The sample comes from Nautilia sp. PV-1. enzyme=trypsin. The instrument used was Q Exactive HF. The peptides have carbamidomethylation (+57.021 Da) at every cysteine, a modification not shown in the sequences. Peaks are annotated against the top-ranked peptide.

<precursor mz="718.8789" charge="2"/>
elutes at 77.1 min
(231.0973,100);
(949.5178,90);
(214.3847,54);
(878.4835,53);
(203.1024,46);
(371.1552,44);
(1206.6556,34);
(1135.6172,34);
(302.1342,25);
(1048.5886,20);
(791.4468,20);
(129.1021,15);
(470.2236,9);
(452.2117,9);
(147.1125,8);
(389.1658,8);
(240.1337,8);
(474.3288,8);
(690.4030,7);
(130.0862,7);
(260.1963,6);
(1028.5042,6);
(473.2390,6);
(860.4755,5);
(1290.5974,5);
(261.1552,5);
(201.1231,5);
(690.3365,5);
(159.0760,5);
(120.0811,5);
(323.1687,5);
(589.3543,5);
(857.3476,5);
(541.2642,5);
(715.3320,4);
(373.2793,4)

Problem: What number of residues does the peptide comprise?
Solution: Residue count: 14.

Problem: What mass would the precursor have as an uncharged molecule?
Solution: From (m/z − 1.00728) × 2 we get 1435.743 Da.

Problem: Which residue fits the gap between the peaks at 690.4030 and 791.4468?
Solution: The spacing comes out at 101.0438. That corresponds to threonine (T), residue mass 101.0477.

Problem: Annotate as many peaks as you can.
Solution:
ion	m/z
y1 +K	147.1125
y2 +I	260.1963
y3 +L	373.2793
y4 +T	474.3288
y5 +N[Deamidated]	589.3543
y6 +T	690.4030
y7 +T	791.4468
y8 +S	878.4835
y9 +A	949.5178
y10 +V	1048.5886
y11 +S	1135.6172
y12 +A	1206.6556
b2 +TE	231.0973
b3 +A	302.1342
b4 +S	389.1658
y1-H2O	129.1021
y1-NH3	130.0862
y8-H2O	860.4755
b4-H2O	371.1552
b5-H2O	470.2236
b6-H2O	541.2642
a2	203.1024
internal AS	159.0760

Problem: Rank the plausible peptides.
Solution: TEASVASTTN[Deamidated]TLIK 98%

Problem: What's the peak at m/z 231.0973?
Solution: m/z 231.0973 = b2; the first 2 residues (TE), charge 1+.

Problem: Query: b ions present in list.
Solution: b2, b3 and b4.

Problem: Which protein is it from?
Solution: Mcp-domain signal transduction protein (NAMH_0441, B9L8A2, Nautilia profundicola), residues 164 to 177.